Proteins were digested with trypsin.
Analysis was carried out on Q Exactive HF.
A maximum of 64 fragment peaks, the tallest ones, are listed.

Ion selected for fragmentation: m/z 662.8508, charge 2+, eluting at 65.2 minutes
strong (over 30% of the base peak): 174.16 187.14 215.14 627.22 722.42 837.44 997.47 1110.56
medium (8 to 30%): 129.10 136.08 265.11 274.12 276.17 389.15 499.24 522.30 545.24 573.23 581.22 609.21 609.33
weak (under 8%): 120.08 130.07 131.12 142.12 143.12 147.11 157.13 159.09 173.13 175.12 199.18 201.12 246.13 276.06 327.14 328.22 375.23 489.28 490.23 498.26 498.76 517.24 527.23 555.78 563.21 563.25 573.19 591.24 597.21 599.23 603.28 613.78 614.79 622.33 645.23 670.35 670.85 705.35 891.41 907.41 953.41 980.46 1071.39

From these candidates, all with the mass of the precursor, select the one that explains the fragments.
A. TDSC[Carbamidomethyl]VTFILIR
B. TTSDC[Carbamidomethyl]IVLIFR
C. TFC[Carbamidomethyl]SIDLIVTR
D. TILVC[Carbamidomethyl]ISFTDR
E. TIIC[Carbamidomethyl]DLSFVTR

Candidate E.

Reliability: firm
Fragment annotation: 175.12 is y1; 276.17 is y2; 375.23 is y3; 522.30 is y4; 609.33 is y5; 722.42 is y6; 837.44 is y7; 997.47 is y8; 499.24 is y8(2+); 1110.56 is y9; 555.78 is y9(2+); 215.14 is b2; 328.22 is b3; 603.28 is b5; 490.23 is y8-18(2+); 187.14 is a2; 173.13 is internal-LS-28; 201.12 is internal-LS; 246.13 is internal-IC[Carbamidomethyl]-28; 274.12 is internal-IC[Carbamidomethyl]; 276.06 is internal-C[Carbamidomethyl]D; 389.15 is internal-IC[Carbamidomethyl]D; 120.08 is Imm-F